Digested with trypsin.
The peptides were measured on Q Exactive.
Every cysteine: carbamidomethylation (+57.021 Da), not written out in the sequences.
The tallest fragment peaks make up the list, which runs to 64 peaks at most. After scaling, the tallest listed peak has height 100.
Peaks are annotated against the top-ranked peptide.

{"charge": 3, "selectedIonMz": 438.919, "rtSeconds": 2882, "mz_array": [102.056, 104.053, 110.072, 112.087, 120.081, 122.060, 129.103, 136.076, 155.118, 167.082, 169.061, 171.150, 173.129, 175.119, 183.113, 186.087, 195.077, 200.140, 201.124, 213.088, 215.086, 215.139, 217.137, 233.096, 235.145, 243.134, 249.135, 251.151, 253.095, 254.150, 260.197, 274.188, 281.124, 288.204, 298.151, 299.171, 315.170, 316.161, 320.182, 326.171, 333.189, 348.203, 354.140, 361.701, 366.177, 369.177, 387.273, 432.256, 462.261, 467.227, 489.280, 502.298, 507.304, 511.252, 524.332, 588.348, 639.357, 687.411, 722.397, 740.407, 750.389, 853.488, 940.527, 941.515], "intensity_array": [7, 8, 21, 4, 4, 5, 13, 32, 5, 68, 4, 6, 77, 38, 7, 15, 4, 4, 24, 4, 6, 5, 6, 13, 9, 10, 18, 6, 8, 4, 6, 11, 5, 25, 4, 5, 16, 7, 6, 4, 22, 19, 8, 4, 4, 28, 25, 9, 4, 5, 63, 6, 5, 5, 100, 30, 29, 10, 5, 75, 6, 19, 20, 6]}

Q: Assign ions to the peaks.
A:
175.12  y1 +R
333.19  y3 +GT
432.26  y4 +V
489.28  y5 +G
588.35  y6 +V
687.41  y7 +V
186.09  b2 +AN
299.17  b3 +I
316.16  y3-NH3
169.06  b2-NH3
511.25  b5-H2O
102.06  immonium E
112.09  immonium R-NH3

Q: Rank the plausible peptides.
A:
1. ANIETVVVGVGTR - secure, 99%
Further peaks fit a co-eluting peptide: EMLSLTDHLVR/3 at m/z 438.57, with y2 274.19, y3 387.27, y4 524.33, y5 639.36, y6 740.41, y7 853.49, y8 940.53